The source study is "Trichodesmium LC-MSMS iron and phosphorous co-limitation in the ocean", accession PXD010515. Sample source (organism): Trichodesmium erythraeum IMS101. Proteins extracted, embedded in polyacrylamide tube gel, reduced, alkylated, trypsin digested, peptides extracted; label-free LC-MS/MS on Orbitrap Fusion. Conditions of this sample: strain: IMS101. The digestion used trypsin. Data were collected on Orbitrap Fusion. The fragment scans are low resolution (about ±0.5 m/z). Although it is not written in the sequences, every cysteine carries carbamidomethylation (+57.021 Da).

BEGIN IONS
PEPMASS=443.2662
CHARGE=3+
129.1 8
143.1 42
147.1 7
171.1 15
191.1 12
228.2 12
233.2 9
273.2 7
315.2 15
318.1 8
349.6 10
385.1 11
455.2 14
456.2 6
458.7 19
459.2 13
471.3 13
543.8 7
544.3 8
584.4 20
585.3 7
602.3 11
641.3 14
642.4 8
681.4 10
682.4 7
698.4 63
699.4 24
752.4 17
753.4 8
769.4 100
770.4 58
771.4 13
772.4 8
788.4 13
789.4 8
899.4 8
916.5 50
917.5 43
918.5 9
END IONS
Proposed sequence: AGLGLFANLRPAK (confidence 99%)
PTMs: none; Error: -0.3 ppm; Bonds covered: 8 of 12; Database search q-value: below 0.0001; Taxon: Trichodesmium erythraeum; Observed mass: 1326.777 Da; Order not shown by the fragments: A1-L3, G4-L5, P11-A12
Fragment assignments: b2 or y1-H2O 129.1 | y1 147.1 | y3 315.2 | y6 2+ 349.6 | y7 2+ 385.1 | y8 2+ 458.7 | y4 471.3 | y10 2+ 544.3 | y5 584.4 | y5 isotope 585.3 | y6-NH3 681.4 | y6 698.4 | y6 isotope 699.4 | y7-NH3 752.4 | y7-NH3 isotope 753.4 | y7 769.4 | y7 isotope 770.4 | y8-NH3 899.4 | y8 916.5